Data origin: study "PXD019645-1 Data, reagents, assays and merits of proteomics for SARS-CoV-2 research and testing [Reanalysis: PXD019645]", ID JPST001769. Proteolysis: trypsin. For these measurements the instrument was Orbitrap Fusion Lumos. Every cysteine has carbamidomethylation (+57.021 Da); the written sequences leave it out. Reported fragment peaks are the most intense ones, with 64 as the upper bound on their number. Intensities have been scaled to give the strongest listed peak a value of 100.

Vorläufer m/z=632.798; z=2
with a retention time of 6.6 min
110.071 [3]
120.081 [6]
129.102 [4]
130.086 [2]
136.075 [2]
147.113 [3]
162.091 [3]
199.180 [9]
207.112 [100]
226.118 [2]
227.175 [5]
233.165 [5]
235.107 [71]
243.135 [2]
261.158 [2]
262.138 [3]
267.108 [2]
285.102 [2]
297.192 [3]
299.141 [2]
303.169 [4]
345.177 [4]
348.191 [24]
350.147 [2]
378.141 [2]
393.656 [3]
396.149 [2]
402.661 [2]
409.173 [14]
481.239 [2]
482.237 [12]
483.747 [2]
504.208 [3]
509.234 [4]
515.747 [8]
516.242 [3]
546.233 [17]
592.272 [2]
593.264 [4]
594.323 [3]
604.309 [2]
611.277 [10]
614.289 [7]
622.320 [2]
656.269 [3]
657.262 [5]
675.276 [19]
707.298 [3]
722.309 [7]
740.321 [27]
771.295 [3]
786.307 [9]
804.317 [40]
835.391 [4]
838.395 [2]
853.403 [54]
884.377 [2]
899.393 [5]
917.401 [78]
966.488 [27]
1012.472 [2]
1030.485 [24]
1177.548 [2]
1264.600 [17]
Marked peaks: 147.113 = y1 +K; 262.138 = y2 +D; 409.173 = y3 +M[Oxidation]; 546.233 = y4 +H; 675.276 = y5 +E; 804.317 = y6 +E; 402.661 = y6++; 917.401 = y7 +L; 1030.485 = y8 +I; 515.747 = y8++; 1177.548 = y9 +F; 235.107 = b2 +SF; 348.191 = b3 +I; 129.102 = y1-H2O; 130.086 = y1-NH3; 345.177 = y3-CH4SO; 482.237 = y4-CH4SO; 611.277 = y5-CH4SO; 657.262 = y5-H2O; 740.321 = y6-CH4SO; 786.307 = y6-H2O; 393.656 = y6-H2O++; 853.403 = y7-CH4SO; 899.393 = y7-H2O; 966.488 = y8-CH4SO; 1012.472 = y8-H2O; 483.747 = y8-CH4SO++; 207.112 = a2; 199.180 = internal IL-CO; 227.175 = internal IL; 233.165 = internal FI-CO; 243.135 = internal LE; 261.158 = internal FI; 267.108 = internal EH; 285.102 = internal HM[Oxidation]; 378.141 = internal EEH-H2O; 396.149 = internal EEH; 509.234 = internal LEEH; 110.071 = immonium H; 120.081 = immonium F
Top hit: SFILEEHM[Oxidation]DK
Reliability: confident, 99%
Modified residues: oxidation on M8 | Elemental formula: C55H85N13O19S | Calculated mass: 1263.5805 Da | Intensity explained: 88% | Measured neutral mass: 1263.581 Da